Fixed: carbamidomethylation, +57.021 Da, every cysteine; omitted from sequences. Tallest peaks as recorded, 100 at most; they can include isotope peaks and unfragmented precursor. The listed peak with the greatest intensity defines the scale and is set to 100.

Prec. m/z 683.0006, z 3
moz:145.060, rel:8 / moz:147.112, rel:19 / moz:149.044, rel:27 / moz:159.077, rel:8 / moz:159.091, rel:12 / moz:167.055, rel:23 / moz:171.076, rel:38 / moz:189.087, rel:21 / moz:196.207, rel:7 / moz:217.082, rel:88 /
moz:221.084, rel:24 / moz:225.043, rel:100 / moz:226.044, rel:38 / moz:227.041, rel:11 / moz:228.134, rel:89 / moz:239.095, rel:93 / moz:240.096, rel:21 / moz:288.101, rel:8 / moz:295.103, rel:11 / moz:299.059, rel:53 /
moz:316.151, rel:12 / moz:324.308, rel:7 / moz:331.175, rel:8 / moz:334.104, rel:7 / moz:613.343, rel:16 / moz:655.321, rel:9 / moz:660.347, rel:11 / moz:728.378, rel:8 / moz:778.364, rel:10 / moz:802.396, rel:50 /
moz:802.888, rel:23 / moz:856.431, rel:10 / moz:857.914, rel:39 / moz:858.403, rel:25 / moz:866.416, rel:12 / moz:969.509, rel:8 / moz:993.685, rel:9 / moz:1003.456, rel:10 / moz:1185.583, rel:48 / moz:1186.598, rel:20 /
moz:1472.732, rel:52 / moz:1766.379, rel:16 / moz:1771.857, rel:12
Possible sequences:
#1 TDVQMSSLSELQDYFRK	high, 99%
Modified residues: none
Share of listed intensity explained: 34%
Protein's organism: Caenorhabditis elegans
Stretches of unproven order: T1-D2, S6-L8, S9-E10, Y14-R16
Matched peaks: b2 (217.08) | y12 (1472.73) | y13(2+) (802.40) | y9 (1185.58) | y14-NH3(2+) (857.91) | a2 (189.09) | y1 (147.11) | y4 (613.34) | b3 (316.15) | y14(2+) (866.42) | y6 (856.43) | y7 (969.51) | y5 (728.38)

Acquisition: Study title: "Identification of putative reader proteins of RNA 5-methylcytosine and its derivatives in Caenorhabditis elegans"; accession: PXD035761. The sample comes from Caenorhabditis elegans. Recorded for this sample: material: whole worm lysate, RNA bait pulldown; time: gravid adult; medium: NGM plates with E. coli HB101. Enzyme used for proteolysis: trypsin. Acquisition instrument: Q Exactive. Charge deconvolution was applied to those fragments whose charge was readable.